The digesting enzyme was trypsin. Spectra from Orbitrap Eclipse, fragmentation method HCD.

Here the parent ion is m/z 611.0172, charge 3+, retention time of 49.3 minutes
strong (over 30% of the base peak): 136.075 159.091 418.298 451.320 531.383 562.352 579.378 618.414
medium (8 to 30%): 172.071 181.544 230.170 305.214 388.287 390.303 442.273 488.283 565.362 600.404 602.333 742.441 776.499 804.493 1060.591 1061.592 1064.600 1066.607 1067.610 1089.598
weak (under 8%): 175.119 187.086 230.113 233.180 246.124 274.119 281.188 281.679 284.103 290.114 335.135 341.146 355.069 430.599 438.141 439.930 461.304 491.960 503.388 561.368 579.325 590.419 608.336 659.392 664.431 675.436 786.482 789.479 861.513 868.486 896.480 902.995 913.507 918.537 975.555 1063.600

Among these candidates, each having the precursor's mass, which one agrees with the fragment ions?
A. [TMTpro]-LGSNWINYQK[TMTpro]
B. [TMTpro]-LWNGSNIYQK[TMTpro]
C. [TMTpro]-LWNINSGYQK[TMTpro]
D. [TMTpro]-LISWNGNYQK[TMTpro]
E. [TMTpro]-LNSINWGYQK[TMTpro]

D; [TMTpro]-LISWNGNYQK[TMTpro]. Matched fragment ions of the b and y series: 7 for A, 5 for B, 5 for C, 11 for D and 5 for E.

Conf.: secure, 99%
Peak labels: 136.075 -> imm(Y) | 159.091 -> imm(W) | 172.071 -> internal NG | 246.124 -> internal SW-CO | 274.119 -> internal SW | 281.679 -> y2-NH3^2 | 305.214 -> cleaved tag | 335.135 -> internal GNY | 390.303 -> a1 | 418.298 -> b1 | 451.320 -> y1 | 503.388 -> a2 | 531.383 -> b2 | 561.368 -> y2-H2O | 562.352 -> y2-NH3 | 579.378 -> y2 | 590.419 -> a3 | 600.404 -> b3-H2O | 618.414 -> b3 | 742.441 -> y3 | 776.499 -> a4 | 786.482 -> b4-H2O | 804.493 -> b4 | 896.480 -> y5-NH3 | 913.507 -> y5 | 918.537 -> b5 | 975.555 -> b6 | 1089.598 -> b7